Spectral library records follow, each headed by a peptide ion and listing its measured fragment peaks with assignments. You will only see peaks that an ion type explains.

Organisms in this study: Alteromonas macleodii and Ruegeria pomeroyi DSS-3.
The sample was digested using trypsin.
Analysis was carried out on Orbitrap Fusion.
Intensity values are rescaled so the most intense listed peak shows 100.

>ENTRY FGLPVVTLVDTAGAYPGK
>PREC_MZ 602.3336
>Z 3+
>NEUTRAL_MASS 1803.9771
m/z       rel. int. ion
155.08    4         internal-PG
169.13    20        internal-PV-CO
173.09    5         internal-TA
177.10    3         a2
183.11    3         internal-VT-H2O
185.16    4         internal-LV-CO
186.12    4         y2-H2O
187.11    2         y2-NH3
187.14    9         internal-TL-CO
189.09    3         internal-DT-CO
197.13    25        internal-PV
199.07    4         internal-DT-H2O
201.12    2         internal-VT
204.13    15        y2
205.10    15        b2
213.16    2         internal-LV
215.10    4         internal-VD
215.14    7         internal-TL
217.08    4         internal-DT
230.11    2         internal-TAG
268.17    2         internal-GLP
283.18    6         y3-H2O
296.20    17        internal-PVV
301.19    100       y3
314.21    3         internal-VTL
318.18    6         b3
328.19    2         internal-LVD
345.14    2         internal-DTAG
367.24    3         internal-GLPV
397.24    8         internal-PVVT
415.23    2         b4
429.23    3         internal-TLVD
431.21    2         y9-H2O 2+
446.24    2         y4-H2O
464.25    16        y4
486.31    5         a5
510.33    7         internal-PVVTL
514.30    10        b5
535.29    4         y5
585.38    4         a6
592.31    29        y6
609.40    3         internal-PVVTLV
613.37    8         b6
663.34    12        y7
696.41    10        b7-H2O
714.42    7         b7
764.39    9         y8
809.49    2         b8-H2O
827.51    5         b8
861.41    4         y9-H2O
879.42    19        y9
960.48    3         y10-H2O
978.49    8         y10
1192.61   2         y12
Match confidence: secure

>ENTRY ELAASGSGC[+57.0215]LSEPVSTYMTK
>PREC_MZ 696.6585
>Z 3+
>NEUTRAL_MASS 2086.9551
m/z       rel. int. ion
159.08    4         internal-AS
169.13    33        internal-PV-CO
171.08    4         internal-ST-H2O
183.11    6         internal-LS-H2O
185.13    5         internal-LA
189.09    5         internal-ST
197.13    28        internal-PV
199.07    14        internal-SE-H2O
201.12    27        internal-LS
215.14    40        a2
217.08    9         internal-SE
218.06    5         internal-GC[+57.0215]
225.12    8         b2-H2O
230.11    4         internal-AAS
230.15    4         y2-H2O
243.13    20        b2
248.16    15        y2
266.15    5         internal-PVS-H2O
284.16    10        internal-PVS
296.16    27        b3-H2O
314.17    14        b3
334.14    6         internal-STY-H2O
352.15    6         internal-STY
367.20    21        b4-H2O
379.20    16        y3
385.21    11        b4
454.23    10        b5-H2O
463.74    30        y8 2+
472.24    6         b5
511.25    4         b6-H2O
542.26    16        y4
548.27    8         internal-PVSTY
598.28    5         b7-H2O
643.31    14        y5
655.31    6         b8-H2O
679.31    6         internal-PVSTYM
712.33    4         y6-H2O
730.34    53        y6
815.33    8         b9-H2O
829.41    16        y7
833.34    10        b9
908.45    7         y8-H2O
926.46    100       y8
1037.49   6         y9-H2O
1055.51   11        y9
1142.54   23        y10
1255.63   5         y11
Match confidence: secure

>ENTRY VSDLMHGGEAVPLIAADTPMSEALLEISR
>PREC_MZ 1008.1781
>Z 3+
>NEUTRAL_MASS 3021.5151
m/z       rel. int. ion
175.12    10        y1
183.15    20        internal-PL-CO
185.13    5         internal-IA
197.13    2         internal-VP
201.10    9         internal-PM-CO
211.14    37        internal-PL
217.08    11        internal-DT
229.10    5         internal-PM
245.12    3         y2-NH3
258.11    3         internal-GEA
262.15    13        y2
288.12    9         internal-ADT
316.13    4         internal-PMS
324.23    21        internal-PLI
359.16    6         internal-AADT
371.19    5         internal-IAAD
375.23    16        y3
381.15    2         internal-HGGE
395.26    14        internal-PLIA
445.18    4         internal-DTPM
466.30    5         internal-PLIAA
499.22    4         b10 2+
504.28    20        y4
516.21    2         internal-PMSEA
581.33    13        internal-PLIAAD
597.28    11        b12 2+
617.36    15        y5
623.33    12        y11 2+
653.83    7         b13 2+
673.85    3         y12 2+
710.37    6         b14 2+
722.35    3         y13-H2O 2+
730.44    11        y6
740.34    3         b7
745.88    4         b15 2+
797.36    3         b8
801.48    16        y7
889.44    3         b18 2+
926.40    11        b9
930.52    9         y8
979.44    3         b10-H2O
997.44    43        b10
1017.56   25        y9
1068.51   10        a11
1078.50   5         b11-H2O
1096.51   100       b11
1148.59   11        y10
1227.63   2         y11-H2O
1245.65   100       y11
1278.66   3         a13
1306.65   28        b13
1346.69   22        y12
1419.72   8         b14
1420.73   8         b14 13C
1443.71   9         y13-H2O
1461.72   31        y13
1490.77   6         b15
1514.74   7         y14-H2O
1532.76   20        y14
1561.79   4         b16
1585.79   7         y15-H2O
1603.80   17        y15
1676.82   3         b17
1677.83   4         b17 13C
1777.88   4         b18
Match confidence: secure

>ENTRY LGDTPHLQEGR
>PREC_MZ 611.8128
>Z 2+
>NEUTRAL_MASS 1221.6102
m/z       rel. int. ion
158.09    9         y1-NH3
171.11    18        b2
175.12    46        y1
189.09    5         internal-DT-CO
217.08    7         internal-DT
232.14    38        y2
235.12    25        internal-PH
251.15    14        internal-HL
256.09    4         internal-GDT-H2O
274.10    7         internal-GDT
286.14    31        b3
361.18    16        y3
369.18    7         b4-H2O
370.20    53        y6 2+
387.19    15        b4
418.72    88        y7 2+
460.24    5         y8-H2O 2+
469.25    8         y8 2+
489.24    42        y4
555.27    31        y10 2+
602.33    52        y5
602.81    8         p-H2O 2+
734.38    6         b7
739.38    33        y6
836.44    100       y7
937.48    6         y8
Match confidence: secure